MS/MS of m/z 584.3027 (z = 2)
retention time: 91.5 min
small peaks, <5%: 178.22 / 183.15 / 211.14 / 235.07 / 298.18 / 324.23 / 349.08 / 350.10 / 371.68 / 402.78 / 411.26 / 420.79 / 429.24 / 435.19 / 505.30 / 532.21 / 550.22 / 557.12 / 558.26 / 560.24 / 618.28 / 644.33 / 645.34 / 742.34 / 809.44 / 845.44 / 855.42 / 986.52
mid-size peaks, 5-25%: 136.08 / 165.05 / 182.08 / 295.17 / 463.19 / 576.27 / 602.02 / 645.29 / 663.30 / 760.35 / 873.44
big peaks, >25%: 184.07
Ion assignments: y1 +Y (182.08), y2 +L (295.17), y4 +PL (505.30), b2 +M[+15.9949]S (235.07), b3 +D (350.10), b4 +L (463.19), b5 +L (576.27), b6 +S (663.30), b7 +P (760.35), b8 +L (873.44), b9 +L (986.52), b5-H2O (558.26), b6-H2O (645.29), b7-H2O (742.34), b8-CH4SO (809.44), b8-H2O (855.42), a4 (435.19), a8 (845.44), internal LSP (298.18), internal PLL (324.23), internal LLSP (411.26), internal SDLL (429.24), Imm-Y (136.08)
Matches:
1. M[+15.9949]SDLLSPLLY | 50%
2. M[+15.9949]SDLLSPILY | 50%
Precursor neutral mass: 1166.591 Da

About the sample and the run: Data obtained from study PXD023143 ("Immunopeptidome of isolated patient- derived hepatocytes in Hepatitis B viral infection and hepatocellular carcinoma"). Material from Homo sapiens was analysed. The sample: extract: HLA-I bound peptides (immunoprecipitation). Protease digestion: not performed. Data were collected with HCD fragmentation on Orbitrap Fusion Lumos.